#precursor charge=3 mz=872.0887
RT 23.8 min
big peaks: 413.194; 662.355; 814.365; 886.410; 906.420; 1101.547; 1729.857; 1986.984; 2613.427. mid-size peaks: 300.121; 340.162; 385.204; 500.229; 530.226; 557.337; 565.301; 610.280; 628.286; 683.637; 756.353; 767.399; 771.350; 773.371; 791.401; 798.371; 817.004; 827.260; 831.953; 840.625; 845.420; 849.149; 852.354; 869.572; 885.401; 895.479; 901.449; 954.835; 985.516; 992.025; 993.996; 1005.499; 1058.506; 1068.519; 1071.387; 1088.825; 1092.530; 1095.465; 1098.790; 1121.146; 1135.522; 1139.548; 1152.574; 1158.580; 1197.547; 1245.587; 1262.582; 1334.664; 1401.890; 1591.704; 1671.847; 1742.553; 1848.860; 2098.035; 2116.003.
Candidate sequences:
1. (ac)-AADISQWAGPLSLQEVDEPPQHAL (confidence 99%)
Mods: acetylation on the N-terminus
Explained intensity: 62%
Backbone bonds with an ion: 13 of 23
Protein: Phosphatidylethanolamine-binding protein 1 (Pebp1, P31044)
Position in protein: 2-25
Organism: Rattus norvegicus
Identified fragments: b3 = 300.121, a4 = 385.204, b4 = 413.194, b5 = 500.229, y5 = 565.301, b6-18 = 610.280, b6 = 628.286, y6 = 662.355, y7-18 = 773.371, y7 = 791.401, b7 = 814.365, b8 = 885.401, y8 = 906.420, y18(2+) = 993.996, y9 = 1005.499, y20-18(2+) = 1092.530, y20(2+) = 1101.547, b11-17 = 1135.522, b11 = 1152.574, b22-18(2+) = 1197.547, y11-17 = 1245.587, y11 = 1262.582, b13-18 = 1334.664, y16 = 1729.857, y18 = 1986.984, y19-17 = 2098.035

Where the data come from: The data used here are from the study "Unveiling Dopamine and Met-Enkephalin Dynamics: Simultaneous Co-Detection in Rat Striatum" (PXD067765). The sample was prepared from Rattus norvegicus. Conditions of this sample: material: striatal slice releasate; extract: C18 microbead capture. Proteolytic digestion was not part of the sample preparation. Data were collected on timsTOF Pro 2.